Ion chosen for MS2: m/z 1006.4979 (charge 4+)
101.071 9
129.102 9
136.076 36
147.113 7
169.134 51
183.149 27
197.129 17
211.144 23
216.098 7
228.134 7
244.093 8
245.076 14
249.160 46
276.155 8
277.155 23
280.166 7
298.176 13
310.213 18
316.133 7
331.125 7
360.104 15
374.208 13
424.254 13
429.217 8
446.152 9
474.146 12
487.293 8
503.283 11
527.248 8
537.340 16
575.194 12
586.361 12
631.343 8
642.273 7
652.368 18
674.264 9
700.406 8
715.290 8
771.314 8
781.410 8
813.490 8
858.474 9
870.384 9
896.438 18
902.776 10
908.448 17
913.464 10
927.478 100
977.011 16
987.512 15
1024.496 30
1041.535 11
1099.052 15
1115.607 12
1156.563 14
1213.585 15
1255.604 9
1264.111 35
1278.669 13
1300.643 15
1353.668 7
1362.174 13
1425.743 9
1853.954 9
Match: LYPIVNLDEDQPVTNDDEVPSMLFYKENLQNLEK
Posterior probability: 0.99
Lower-ranked matches: none found
Calculated monoisotopic mass: 4021.9507 Da; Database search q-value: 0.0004; Species: Saccharomyces cerevisiae; Stretches of unproven order: L1-Y2, D8-Q11, P12-V13, P20-L23, N28-L29, N31-L32
Labelled peaks:
m/z 927.48: y15²⁺
m/z 169.13: internal PV-CO
m/z 249.16: a2
m/z 136.08: immonium Y
m/z 1264.11: y21²⁺
m/z 183.15: internal PI-CO
m/z 211.14: internal PI
m/z 277.16: b2
m/z 310.21: internal PIV
m/z 652.37: internal PIVNLD
m/z 908.45: y23³⁺
m/z 197.13: internal PV
m/z 977.01: y16²⁺
m/z 537.34: internal PIVNL
m/z 1099.05: y18²⁺
m/z 1213.59: y20²⁺
m/z 1300.64: b11
m/z 987.51: y8
m/z 360.10: internal DED
m/z 245.08: internal DE
m/z 1156.56: y19²⁺
m/z 1362.17: y23²⁺
m/z 424.25: internal PIVN
m/z 298.18: internal PVT
m/z 1278.67: y10
m/z 374.21: b3
m/z 474.15: internal NDDE
m/z 586.36: b5
m/z 1115.61: y9
m/z 503.28: y4
m/z 1041.54: y17²⁺
m/z 1853.95: y15
m/z 1425.74: y11
m/z 1255.60: y21-NH3²⁺
m/z 858.47: y7
m/z 101.07: immonium Q
m/z 446.15: internal TNDD
m/z 129.10: y1-H2O
m/z 244.09: internal DQ
m/z 487.29: b4
m/z 276.16: y2
m/z 813.49: b7
m/z 700.41: b6
m/z 631.34: y5
m/z 429.22: internal PSML
m/z 527.25: internal PVTND
m/z 280.17: internal PVT-H2O
m/z 216.10: internal TN
m/z 1353.67: y23-NH3²⁺
m/z 228.13: internal NL
m/z 147.11: y1
m/z 316.13: internal PSM
m/z 331.13: internal TND
m/z 642.27: internal PVTNDD

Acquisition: The sample was obtained from Saccharomyces cerevisiae. Sample details: strain: W303 background; material: cell extract immunoprecipitate; time: mid S-phase; extract: IgG immunoprecipitation, gel lane cut into 40 slices. Enzyme: trypsin. The measurements were made on Orbitrap Exploris 480.